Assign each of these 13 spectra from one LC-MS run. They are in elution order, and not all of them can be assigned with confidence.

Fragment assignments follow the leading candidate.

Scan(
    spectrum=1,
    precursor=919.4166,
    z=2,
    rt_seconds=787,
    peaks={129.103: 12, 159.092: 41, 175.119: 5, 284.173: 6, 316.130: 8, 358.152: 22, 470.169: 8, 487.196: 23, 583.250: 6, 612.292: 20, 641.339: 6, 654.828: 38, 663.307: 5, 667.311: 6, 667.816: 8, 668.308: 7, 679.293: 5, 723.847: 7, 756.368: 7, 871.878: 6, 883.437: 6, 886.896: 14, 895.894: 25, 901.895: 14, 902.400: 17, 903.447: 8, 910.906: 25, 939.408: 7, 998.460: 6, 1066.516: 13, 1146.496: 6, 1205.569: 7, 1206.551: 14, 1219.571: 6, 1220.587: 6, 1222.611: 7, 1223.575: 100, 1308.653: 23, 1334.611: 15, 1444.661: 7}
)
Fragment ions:
m/z 284.17: y2 +HK
m/z 641.34: y5 +QTQ
m/z 756.37: y6 +N(deam)
m/z 998.46: y8 +NQ
m/z 1223.58: y10 +PQ
m/z 612.29: y10^2+
m/z 358.15: b3 +GNW
m/z 487.20: b4 +E
m/z 129.10: y1-18
m/z 1205.57: y10-18
m/z 1206.55: y10-17
m/z 1334.61: y11-17
m/z 667.31: y11-18^2+
m/z 667.82: y11-17^2+
m/z 470.17: b4-17
m/z 910.91: precursor-17^2+
m/z 316.13: int(WE)
m/z 583.25: int(PQNQN(deam))
m/z 159.09: Imm-W
Proposed sequence: GNWEQPQNQN(deam)QTQHK
Certainty: 0.60
Next best: GNWEQPQN(deam)QNQTQHK (0.30)

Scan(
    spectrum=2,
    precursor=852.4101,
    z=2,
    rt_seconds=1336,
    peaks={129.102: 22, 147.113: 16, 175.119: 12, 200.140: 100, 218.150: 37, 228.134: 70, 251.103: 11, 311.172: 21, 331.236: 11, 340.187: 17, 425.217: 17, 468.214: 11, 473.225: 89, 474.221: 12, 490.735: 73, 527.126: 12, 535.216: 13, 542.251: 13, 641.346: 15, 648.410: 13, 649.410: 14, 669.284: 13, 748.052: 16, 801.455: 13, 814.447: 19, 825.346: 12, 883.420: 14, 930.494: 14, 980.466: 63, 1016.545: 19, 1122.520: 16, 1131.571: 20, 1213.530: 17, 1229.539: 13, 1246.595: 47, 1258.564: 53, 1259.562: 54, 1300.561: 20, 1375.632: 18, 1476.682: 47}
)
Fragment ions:
m/z 147.11: y1 +K
m/z 218.15: y2 +A
m/z 331.24: y3 +I
m/z 801.46: y7
m/z 1016.55: y9 +SQ
m/z 1131.57: y10 +N(deam)
m/z 1246.60: y11 +D
m/z 1375.63: y12 +E
m/z 1476.68: y13 +T
m/z 228.13: b2 +NL
m/z 129.10: y1-18
m/z 311.17: b3-18
m/z 200.14: a2
Proposed sequence: NLTEDN(deam)SQNQDLIAK
Certainty: 0.60
Next best: NLTEDNSQ(deam)NQDLIAK (0.35)

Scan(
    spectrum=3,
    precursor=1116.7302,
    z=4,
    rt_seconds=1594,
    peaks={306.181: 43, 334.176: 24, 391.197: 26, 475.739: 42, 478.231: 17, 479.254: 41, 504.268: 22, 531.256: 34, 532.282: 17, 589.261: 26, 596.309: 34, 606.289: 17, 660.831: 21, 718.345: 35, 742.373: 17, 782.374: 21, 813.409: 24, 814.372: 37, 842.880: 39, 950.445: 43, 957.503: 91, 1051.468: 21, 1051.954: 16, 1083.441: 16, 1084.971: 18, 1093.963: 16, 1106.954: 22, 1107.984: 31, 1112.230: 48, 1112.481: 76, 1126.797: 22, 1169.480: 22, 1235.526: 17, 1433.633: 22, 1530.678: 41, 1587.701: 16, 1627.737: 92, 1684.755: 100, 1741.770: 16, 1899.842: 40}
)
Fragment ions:
m/z 957.50: y9
m/z 479.25: y9^2+
m/z 742.37: b6
m/z 813.41: b7 +A
m/z 475.74: b8^2+ +H
m/z 532.28: b9^2+ +L
m/z 596.31: b10^2+ +Q
m/z 660.83: b11^2+ +E
m/z 718.35: b12^2+ +D
m/z 782.37: b13^2+ +Q
m/z 1083.44: b27^3+
m/z 1169.48: b29^3+ +EE
m/z 1112.23: precursor-17^4+
m/z 1112.48: precursor-17^4+ isotope
Proposed sequence: LLRDDEAHLQEDQGEEEC(cam)FHDC(cam)SASFEEEPGADKVENK isolated at M+1
Certainty: 0.90
Next best: none close

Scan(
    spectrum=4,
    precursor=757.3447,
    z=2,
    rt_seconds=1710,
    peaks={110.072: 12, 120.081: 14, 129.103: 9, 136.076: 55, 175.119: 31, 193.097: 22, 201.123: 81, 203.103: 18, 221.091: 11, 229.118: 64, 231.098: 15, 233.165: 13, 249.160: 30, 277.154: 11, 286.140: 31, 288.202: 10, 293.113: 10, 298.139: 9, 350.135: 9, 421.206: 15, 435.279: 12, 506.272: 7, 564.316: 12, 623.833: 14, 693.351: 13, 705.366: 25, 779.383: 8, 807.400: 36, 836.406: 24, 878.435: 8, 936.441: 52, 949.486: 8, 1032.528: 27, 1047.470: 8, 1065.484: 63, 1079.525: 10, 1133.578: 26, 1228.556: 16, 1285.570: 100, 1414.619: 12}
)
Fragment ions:
m/z 175.12: y1 +R
m/z 288.20: y2 +L
m/z 564.32: y4 +EF
m/z 693.35: y5 +E
m/z 807.40: y6 +N
m/z 936.44: y7 +E
m/z 1065.48: y8 +E
m/z 1228.56: y9 +Y
m/z 1285.57: y10 +G
m/z 1414.62: y11 +E
m/z 229.12: b2 +VE
m/z 286.14: b3 +G
m/z 1047.47: y8-18
m/z 201.12: a2
m/z 193.10: int(GY-28)
m/z 221.09: int(GY)
m/z 293.11: int(YE)
m/z 350.14: int(EGY)
m/z 120.08: Imm-F
m/z 136.08: Imm-Y
Proposed sequence: VEGYEENEEFLR
Certainty: 0.99
Next best: none close

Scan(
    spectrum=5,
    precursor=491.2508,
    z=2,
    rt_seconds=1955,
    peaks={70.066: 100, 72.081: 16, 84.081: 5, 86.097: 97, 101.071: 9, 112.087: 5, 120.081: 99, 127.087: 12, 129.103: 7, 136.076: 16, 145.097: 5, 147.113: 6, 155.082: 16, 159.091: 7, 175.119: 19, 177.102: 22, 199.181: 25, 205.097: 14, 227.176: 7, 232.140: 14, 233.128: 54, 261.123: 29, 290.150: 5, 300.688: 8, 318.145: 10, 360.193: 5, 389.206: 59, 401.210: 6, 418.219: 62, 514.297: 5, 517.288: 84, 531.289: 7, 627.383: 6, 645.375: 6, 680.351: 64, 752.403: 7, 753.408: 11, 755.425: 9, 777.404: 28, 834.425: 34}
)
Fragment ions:
m/z 175.12: y1 +R
m/z 232.14: y2 +G
m/z 418.22: y3 +W
m/z 517.29: y4 +V
m/z 680.35: y5 +Y
m/z 777.40: y6 +P
m/z 389.21: y6^2+
m/z 834.43: y7 +G
m/z 205.10: b2 +FG
m/z 177.10: a2
m/z 127.09: int(GP-28)
m/z 155.08: int(GP)
m/z 233.13: int(PY-28)
m/z 261.12: int(PY)
m/z 318.15: int(GPY)
m/z 360.19: int(PYV)
m/z 70.07: Imm-P
m/z 72.08: Imm-V
m/z 112.09: Imm-R-17
m/z 120.08: Imm-F
m/z 136.08: Imm-Y
m/z 159.09: Imm-W
Proposed sequence: FGPYVWGR
Certainty: 0.99
Next best: none close

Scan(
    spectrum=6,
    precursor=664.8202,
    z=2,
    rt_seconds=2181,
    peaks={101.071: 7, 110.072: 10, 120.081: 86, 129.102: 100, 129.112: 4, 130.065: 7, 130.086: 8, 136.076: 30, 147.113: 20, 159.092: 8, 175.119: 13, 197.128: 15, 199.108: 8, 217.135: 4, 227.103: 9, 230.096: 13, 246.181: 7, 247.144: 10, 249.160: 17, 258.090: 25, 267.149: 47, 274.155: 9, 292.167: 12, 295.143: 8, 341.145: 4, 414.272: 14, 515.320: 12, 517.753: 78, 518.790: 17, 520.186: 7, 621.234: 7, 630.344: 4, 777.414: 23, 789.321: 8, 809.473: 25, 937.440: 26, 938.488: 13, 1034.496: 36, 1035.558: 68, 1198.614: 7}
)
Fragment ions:
m/z 147.11: y1 +K
m/z 246.18: y2 +V
m/z 414.27: y4 +PA
m/z 515.32: y5 +T
m/z 630.34: y6 +D
m/z 777.41: y7 +F
m/z 937.44: y8 +C(cam)
m/z 1034.50: y9 +P
m/z 517.75: y9^2+
m/z 295.14: b2 +FF
m/z 129.10: y1-18
m/z 130.09: y1-17
m/z 249.16: y5-18^2+
m/z 267.15: a2
m/z 199.11: int(TP)
m/z 230.10: int(PC(cam)-28)
m/z 258.09: int(PC(cam))
m/z 520.19: int(PC(cam)FD)
m/z 621.23: int(PC(cam)FDT)
m/z 120.08: Imm-F
Proposed sequence: FFPC(cam)FDTPAVK
Certainty: 0.99
Next best: none close

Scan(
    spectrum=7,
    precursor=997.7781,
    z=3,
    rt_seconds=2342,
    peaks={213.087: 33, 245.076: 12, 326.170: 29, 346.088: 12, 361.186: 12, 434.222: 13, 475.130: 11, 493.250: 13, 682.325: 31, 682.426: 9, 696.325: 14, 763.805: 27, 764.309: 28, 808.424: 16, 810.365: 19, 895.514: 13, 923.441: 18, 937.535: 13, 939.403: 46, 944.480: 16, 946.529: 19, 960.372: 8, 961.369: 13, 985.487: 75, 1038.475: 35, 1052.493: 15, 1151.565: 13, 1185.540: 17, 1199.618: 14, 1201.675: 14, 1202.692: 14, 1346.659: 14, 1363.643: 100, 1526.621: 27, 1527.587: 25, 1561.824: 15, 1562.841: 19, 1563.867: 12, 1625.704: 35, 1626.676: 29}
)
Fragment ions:
m/z 434.22: y4
m/z 696.33: y6 +FD
m/z 810.37: y7 +N
m/z 939.40: y8 +E
m/z 1038.48: y9 +V
m/z 1151.57: y10 +L
m/z 1363.64: y12 +PD
m/z 682.33: y12^2+
m/z 923.44: b10-17
m/z 326.17: int(EVP)
m/z 346.09: int(DDD)
m/z 475.13: int(EDDD)
Proposed sequence: DGKAPLATGEDDDDEVPDLVENFDEASK
Certainty: 0.90
Next best: none close

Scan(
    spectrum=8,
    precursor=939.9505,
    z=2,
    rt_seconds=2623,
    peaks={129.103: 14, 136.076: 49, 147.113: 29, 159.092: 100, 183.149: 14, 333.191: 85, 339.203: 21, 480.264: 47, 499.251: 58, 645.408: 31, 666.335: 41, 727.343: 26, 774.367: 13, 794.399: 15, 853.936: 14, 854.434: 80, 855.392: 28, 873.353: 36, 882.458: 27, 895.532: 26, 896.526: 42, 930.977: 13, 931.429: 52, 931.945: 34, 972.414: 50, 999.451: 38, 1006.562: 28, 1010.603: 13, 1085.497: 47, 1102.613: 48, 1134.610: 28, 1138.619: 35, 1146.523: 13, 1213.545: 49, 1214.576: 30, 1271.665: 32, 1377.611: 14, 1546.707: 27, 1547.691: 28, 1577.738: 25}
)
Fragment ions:
m/z 147.11: y1 +K
m/z 333.19: y2 +W
m/z 480.26: y3 +F
m/z 666.34: y4 +W
m/z 794.40: y5 +Q
m/z 1006.56: y7 +VI
m/z 1134.61: y8 +Q
m/z 1271.67: y9 +H
m/z 853.94: y13^2+
m/z 873.35: b8
m/z 972.41: b9 +V
m/z 1085.50: b10 +I
m/z 1213.55: b11 +Q
m/z 1546.71: b13 +WF
m/z 129.10: y1-18
m/z 931.43: precursor-17^2+
m/z 136.08: Imm-Y
m/z 159.09: Imm-W
Proposed sequence: N(deam)GYSANHQVIQWFWK
Certainty: 0.95
Next best: none close

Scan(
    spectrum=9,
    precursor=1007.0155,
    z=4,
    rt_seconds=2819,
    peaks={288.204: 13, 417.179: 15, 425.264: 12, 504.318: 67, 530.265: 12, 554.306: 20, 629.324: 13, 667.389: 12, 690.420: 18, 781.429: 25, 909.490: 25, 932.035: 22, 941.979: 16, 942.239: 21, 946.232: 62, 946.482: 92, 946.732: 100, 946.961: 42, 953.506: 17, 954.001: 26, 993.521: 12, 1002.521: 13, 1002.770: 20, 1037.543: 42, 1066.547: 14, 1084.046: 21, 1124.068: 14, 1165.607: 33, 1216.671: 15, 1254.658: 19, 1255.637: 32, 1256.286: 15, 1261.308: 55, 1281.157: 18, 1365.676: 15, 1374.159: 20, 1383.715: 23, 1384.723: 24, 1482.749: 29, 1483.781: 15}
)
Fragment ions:
m/z 288.20: y2 +LR
m/z 425.26: y3 +H
m/z 554.31: y4 +E
m/z 667.39: y5 +L
m/z 781.43: y6 +N
m/z 909.49: y7 +Q
m/z 1037.54: y8 +Q
m/z 1165.61: y9 +Q
m/z 1066.55: y17^2+
m/z 1261.31: y33^3+
m/z 946.23: y33^4+
m/z 1365.68: b13
m/z 946.96: b18^2+
m/z 1002.52: precursor-17^4+
m/z 946.48: y33^4+ isotope
m/z 946.73: y33^4+ 2nd isotope
m/z 1002.77: precursor-17^4+ isotope
Proposed sequence: EIPASQLSHVSESVNNSIFHQIAEQLQQQNLEHLR isolated at M+1
Certainty: 0.75
Next best: anything else (0.25)
Another precursor seems to contribute: MVADLVENSYSISVPIFK/2 at m/z 1006.52, with b4 417.18, y4 504.32, b5 530.27, y6 690.42, y12 1383.72

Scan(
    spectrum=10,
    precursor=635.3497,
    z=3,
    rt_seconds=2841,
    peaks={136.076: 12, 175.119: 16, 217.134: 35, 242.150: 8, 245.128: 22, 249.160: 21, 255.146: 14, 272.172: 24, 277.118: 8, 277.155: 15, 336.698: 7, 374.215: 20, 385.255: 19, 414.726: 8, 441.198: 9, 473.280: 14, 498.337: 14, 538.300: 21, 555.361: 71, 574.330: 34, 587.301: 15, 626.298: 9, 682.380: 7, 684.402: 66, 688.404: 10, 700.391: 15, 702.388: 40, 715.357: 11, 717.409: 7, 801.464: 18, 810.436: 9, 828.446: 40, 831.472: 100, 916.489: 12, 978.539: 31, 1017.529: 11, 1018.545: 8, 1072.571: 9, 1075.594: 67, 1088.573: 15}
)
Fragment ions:
m/z 175.12: y1 +R
m/z 272.17: y2 +P
m/z 385.26: y3 +L
m/z 498.34: y4 +L
m/z 555.36: y5 +G
m/z 684.40: y6 +E
m/z 831.47: y7 +F
m/z 978.54: y8 +F
m/z 1075.59: y9 +P
m/z 538.30: y9^2+
m/z 587.30: b5
m/z 700.39: b6 +L
m/z 828.45: b7 +Q
m/z 414.73: b7^2+
m/z 1072.57: b9 +PF
m/z 255.15: y2-17
m/z 682.38: b6-18
m/z 810.44: b7-18
m/z 217.13: int(PF-28)
m/z 242.15: int(LQ)
m/z 245.13: int(PF)
m/z 277.12: int(FE)
Proposed sequence: LKDETLQPFFEGLLPR isolated at M+1
Certainty: 0.90
Next best: none close

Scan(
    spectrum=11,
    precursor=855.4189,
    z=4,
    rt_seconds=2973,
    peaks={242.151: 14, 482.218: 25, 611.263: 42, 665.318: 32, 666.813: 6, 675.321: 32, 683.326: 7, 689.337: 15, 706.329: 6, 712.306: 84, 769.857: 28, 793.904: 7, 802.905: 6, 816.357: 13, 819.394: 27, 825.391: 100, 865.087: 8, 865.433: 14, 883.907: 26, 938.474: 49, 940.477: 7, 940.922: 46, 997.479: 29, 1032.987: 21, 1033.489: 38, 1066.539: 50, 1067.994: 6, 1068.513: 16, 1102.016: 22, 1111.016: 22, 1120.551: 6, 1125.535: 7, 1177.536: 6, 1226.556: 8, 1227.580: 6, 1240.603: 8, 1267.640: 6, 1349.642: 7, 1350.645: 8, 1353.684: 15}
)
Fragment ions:
m/z 482.22: y3 +C(cam)FR
m/z 611.26: y4 +E
m/z 712.31: y5 +T
m/z 825.39: y6 +I
m/z 938.47: y7 +L
m/z 1066.54: y8 +Q
m/z 1353.68: y11 +SSL
m/z 940.48: y16^2+
m/z 1226.56: b11
m/z 769.86: b14^2+ +PSQ
m/z 819.39: b15^2+ +V
m/z 883.91: b16^2+ +E
m/z 940.92: b17^2+ +N
m/z 997.48: b18^2+ +L
m/z 665.32: b18^3+
m/z 1032.99: b19^2+ +A
m/z 1240.60: b23^2+
m/z 865.09: b24^3+ +L
m/z 1067.99: b20-17^2+
m/z 1111.02: b21-18^2+
m/z 242.15: int(LQ)
m/z 1033.49: b19^2+ isotope
Proposed sequence: SSHAVELAC(cam)RDPSQVENLASSLQLITEC(cam)FR isolated at M+1
Certainty: 0.90
Next best: none close

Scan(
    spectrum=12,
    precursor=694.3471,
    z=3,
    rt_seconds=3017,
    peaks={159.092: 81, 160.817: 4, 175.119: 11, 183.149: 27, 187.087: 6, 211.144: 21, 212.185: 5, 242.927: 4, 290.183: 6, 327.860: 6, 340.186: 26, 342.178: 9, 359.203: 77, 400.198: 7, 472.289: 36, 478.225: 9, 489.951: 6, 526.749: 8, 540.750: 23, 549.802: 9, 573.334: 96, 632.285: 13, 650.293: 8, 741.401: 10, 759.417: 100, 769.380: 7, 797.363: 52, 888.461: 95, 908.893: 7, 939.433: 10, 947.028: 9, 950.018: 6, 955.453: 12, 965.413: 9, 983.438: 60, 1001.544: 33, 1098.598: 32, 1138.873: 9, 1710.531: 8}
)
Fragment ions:
m/z 175.12: y1 +R
m/z 359.20: y3 +PS
m/z 472.29: y4 +I
m/z 573.33: y5 +T
m/z 759.42: y6 +W
m/z 888.46: y7 +E
m/z 1001.54: y8 +L
m/z 1098.60: y9 +P
m/z 549.80: y9^2+
m/z 400.20: b3 +VYH
m/z 650.29: b5 +SY
m/z 797.36: b6 +F
m/z 983.44: b7 +W
m/z 540.75: b8^2+ +P
m/z 342.18: y3-17
m/z 741.40: y6-18
m/z 632.29: b5-18
m/z 955.45: a7
m/z 183.15: int(PL-28)
m/z 211.14: int(PL)
m/z 340.19: int(PLE)
m/z 159.09: Imm-W
Proposed sequence: VYHSYFWPLEWTIPSR
Certainty: 0.99
Next best: none close

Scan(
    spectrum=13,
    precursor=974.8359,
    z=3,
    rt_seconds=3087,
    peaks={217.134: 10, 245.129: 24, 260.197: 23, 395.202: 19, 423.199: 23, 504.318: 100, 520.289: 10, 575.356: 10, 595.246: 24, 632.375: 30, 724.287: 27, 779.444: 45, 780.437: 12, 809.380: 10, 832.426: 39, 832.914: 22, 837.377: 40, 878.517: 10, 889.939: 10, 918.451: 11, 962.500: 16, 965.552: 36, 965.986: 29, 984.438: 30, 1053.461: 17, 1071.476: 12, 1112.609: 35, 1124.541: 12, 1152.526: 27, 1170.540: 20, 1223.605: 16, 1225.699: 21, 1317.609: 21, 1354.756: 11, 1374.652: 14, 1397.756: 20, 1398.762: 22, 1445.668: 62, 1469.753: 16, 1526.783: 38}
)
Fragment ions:
m/z 260.20: y2 +LK
m/z 504.32: y4 +PF
m/z 575.36: y5 +A
m/z 632.38: y6 +G
m/z 779.44: y7 +F
m/z 878.52: y8 +V
m/z 965.55: y9 +S
m/z 1112.61: y10 +F
m/z 1225.70: y11 +L
m/z 1469.75: y13 +DE
m/z 1526.78: y14 +G
m/z 832.43: y15^2+ +H
m/z 889.94: y16^2+ +D
m/z 918.45: y17^2+ +G
m/z 965.99: y18-18^2+
m/z 217.13: int(PF-28)
m/z 245.13: int(PF)
m/z 423.20: int(IGDH)
Proposed sequence: SSDMKPKTVIGDHGDELFSVFGAPFLK
Certainty: 0.90
Next best: none close

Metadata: Source organism: Homo sapiens. Sample conditions: run type: fraction series; strain: MHCC97H; material: cells; health: hepatocellular carcinoma; method: Q Exactive, data-dependent LC-MS/MS; fraction: fraction 16. Frag. method: HCD.